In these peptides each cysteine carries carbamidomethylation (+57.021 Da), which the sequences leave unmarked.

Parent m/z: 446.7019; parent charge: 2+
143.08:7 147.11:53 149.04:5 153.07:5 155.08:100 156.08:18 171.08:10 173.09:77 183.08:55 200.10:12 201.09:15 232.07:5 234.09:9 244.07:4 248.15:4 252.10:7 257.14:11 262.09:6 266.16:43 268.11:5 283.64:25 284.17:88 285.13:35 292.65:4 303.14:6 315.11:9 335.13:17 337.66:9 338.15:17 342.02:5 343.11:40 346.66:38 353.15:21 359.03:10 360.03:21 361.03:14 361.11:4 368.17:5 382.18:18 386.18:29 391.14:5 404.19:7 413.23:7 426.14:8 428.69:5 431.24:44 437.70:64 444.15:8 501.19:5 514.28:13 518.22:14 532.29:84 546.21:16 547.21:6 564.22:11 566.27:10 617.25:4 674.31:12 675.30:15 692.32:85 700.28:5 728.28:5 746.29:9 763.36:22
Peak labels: 284.17 is y(2); 692.32 is y(5); 532.29 is y(4); 173.09 is a(2); 437.70 is precursor-H2O²⁺; 183.08 is b(2)-H2O; 147.11 is y(1); 431.24 is y(3); 266.16 is y(2)-H2O; 343.11 is b(3)-H2O; 346.66 is y(5)²⁺; 285.13 is internal FH; 386.18 is internal TFH; 763.36 is y(6); 382.18 is y(6)²⁺; 338.15 is y(5)-NH3²⁺; 546.21 is internal CTFH; 675.30 is y(5)-NH3; 201.09 is b(2); 514.28 is y(4)-H2O; 674.31 is y(5)-H2O; 257.14 is internal FH-CO; 746.29 is b(6); 337.66 is y(5)-H2O²⁺; 234.09 is internal CT-CO; 444.15 is b(4)-H2O; 413.23 is y(3)-H2O; 262.09 is internal CT; 232.07 is internal AC; 368.17 is internal TFH-H2O; 728.28 is b(6)-H2O; 361.11 is b(3); 244.07 is internal CT-H2O
Interpretation: EACTFHK
Confidence in the match: very high, 99%
Modified residues: only the fixed ones; Chemical formula: C38H57N11O12S; Theoretical neutral mass: 891.3909 Da; Measured neutral mass: 891.389 Da; Specificity: one end was not made by the enzyme

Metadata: Origin (species): Mus musculus. Recorded for this sample: genotype: wild type; material: platelet releasate; treatment: thrombin 0.5 U/ml; time: 5 min; sex: male. The digestion used trypsin. These are HCD spectra acquired on Q Exactive HF.